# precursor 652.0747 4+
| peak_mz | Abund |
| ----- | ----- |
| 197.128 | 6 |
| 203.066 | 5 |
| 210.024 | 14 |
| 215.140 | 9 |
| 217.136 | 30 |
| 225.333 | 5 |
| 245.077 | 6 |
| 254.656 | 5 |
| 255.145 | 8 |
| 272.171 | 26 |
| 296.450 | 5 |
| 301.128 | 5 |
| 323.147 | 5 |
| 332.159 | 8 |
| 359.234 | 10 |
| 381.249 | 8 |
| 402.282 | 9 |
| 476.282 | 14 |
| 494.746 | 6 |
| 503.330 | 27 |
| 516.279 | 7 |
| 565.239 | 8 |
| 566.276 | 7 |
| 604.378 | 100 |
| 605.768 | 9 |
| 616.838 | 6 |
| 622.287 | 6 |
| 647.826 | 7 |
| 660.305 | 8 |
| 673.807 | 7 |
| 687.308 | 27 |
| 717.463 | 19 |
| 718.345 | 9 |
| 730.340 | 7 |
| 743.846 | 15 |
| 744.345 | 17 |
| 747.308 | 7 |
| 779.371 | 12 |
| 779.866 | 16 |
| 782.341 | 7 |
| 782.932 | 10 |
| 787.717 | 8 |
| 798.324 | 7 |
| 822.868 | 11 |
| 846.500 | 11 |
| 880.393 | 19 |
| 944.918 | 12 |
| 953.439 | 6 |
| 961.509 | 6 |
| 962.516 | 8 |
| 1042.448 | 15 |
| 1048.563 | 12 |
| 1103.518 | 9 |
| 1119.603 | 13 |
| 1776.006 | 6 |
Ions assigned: y3 +VRK 402.282 | y4 +T 503.330 | y5 +T 604.378 | y6 +I 717.463 | y6(2+) 359.234 | y7 +E 846.500 | y9 +SD 1048.563 | y10 +A 1119.603 | y11(2+) +L 616.838 | y20(3+) 787.717 | b8 1042.448 | b10(2+) +PA 605.768 | b11(2+) +Y 687.308 | b12(2+) +L 743.846 | b13(2+) +A 779.371 | b14(2+) +S 822.868 | b15(2+) +D 880.393 | b16(2+) +E 944.918 | y9-NH3(2+) 516.279 | a2 217.136 | precursor-NH3(4+) 647.826 | int IT-H2O 197.128 | int SD 203.066 | int IT 215.140 | int DE 245.077 | int PAY 332.159 | b12(2+) isotope 744.345
Sequence: MLKC(+57.02)NEEHPAYLASDEITTVRK
Estimated confidence: 0.99
Elemental formula: C111H181N31O37S2
Theoretical neutral mass: 2604.2676 Da
Intensity explained: 65%
Backbone bonds with an ion: 12 of 21
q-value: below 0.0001
Taxon: Homo sapiens
Measured neutral mass: 2604.270 Da

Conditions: The study's record names Homo sapiens and Mus musculus. Digestion protease: trypsin. The spectra were recorded on Q Exactive.